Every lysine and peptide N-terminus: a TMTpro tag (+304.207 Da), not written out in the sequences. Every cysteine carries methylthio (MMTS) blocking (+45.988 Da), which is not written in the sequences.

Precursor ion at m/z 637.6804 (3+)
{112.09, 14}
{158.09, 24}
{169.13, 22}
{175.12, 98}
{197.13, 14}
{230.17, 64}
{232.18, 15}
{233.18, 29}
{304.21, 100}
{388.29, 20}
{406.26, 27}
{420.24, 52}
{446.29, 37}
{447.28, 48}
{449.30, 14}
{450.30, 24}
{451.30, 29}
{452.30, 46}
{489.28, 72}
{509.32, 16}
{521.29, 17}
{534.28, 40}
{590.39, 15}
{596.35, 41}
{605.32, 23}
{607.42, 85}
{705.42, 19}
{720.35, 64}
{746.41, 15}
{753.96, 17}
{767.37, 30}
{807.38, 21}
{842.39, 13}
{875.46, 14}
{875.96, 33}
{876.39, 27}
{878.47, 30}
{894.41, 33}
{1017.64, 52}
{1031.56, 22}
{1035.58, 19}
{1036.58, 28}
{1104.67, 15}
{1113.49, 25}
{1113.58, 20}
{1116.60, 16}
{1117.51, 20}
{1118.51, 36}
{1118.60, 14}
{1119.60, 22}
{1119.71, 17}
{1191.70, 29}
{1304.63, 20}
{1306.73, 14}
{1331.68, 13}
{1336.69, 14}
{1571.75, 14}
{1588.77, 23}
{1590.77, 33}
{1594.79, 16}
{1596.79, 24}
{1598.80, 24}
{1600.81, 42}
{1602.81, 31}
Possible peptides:
1. DNADSSPVVDKR (prob. 0.99)
Formula: C68[13C]14H137N19[15N]4O28 | Theoretical neutral mass: 1910.0354 Da | Precursor error: -8.4 ppm | Bonds covered: 8 of 11 | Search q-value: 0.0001 | Protein match: Kinectin (KTN1, Q86UP2) | Residues: 238-249 | Protein's organism: Homo sapiens | Order not shown by the fragments: P7-D10
Ions assigned: 112.09 = imm R-NH3; 158.09 = y1-NH3; 169.13 = int PV-CO; 175.12 = y1; 197.13 = int PV; 304.21 = y2 2+; 420.24 = b1; 509.32 = y6 2+; 534.28 = b2; 590.39 = y2-NH3; 596.35 = y8 2+; 605.32 = b3; 607.42 = y2; 705.42 = y3-NH3; 720.35 = b4; 746.41 = y11 2+; 807.38 = b5; 894.41 = b6; 1017.64 = y6; 1104.67 = y7; 1191.70 = y8; 1304.63 = b10; 1306.73 = y9

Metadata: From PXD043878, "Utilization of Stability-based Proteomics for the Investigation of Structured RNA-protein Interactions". The sample is from Homo sapiens. LNCaP nuclear lysates treated with RNA ligands; SPROX, TPP or triple helix pulldown; iFASP digestion, TMT 16-plex labelling, offline C18 cleanup; LC-MS/MS on Orbitrap Exploris 480. Sample details: strain: LNCaP; material: nuclear lysate. Enzyme used for proteolysis: trypsin. Measured on Orbitrap Exploris 480 (HCD).